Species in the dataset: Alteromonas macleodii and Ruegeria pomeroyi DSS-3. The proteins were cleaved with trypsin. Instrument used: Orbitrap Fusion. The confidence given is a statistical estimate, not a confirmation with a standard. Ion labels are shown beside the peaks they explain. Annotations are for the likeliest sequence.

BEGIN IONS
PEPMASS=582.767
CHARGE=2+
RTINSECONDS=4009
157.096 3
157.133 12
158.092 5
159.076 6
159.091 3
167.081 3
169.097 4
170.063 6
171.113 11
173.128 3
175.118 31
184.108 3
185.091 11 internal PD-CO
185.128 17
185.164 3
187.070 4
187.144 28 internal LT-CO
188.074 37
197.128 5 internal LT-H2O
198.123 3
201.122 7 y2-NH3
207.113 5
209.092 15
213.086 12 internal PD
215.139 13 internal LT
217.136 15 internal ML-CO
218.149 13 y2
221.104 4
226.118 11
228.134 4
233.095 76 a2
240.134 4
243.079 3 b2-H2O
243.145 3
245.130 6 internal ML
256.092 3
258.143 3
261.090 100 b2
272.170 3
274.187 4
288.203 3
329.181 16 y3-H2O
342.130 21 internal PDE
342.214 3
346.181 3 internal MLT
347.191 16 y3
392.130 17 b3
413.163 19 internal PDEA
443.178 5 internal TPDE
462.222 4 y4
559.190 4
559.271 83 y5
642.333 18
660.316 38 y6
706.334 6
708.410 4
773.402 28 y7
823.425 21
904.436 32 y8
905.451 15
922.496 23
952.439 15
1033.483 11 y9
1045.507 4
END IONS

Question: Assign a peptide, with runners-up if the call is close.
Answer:
1. MEMLTPDEAK	0.99

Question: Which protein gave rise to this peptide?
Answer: Aminomethyl transferase family protein (SPO3400, Q5LN12, Ruegeria pomeroyi), residues 119 to 128.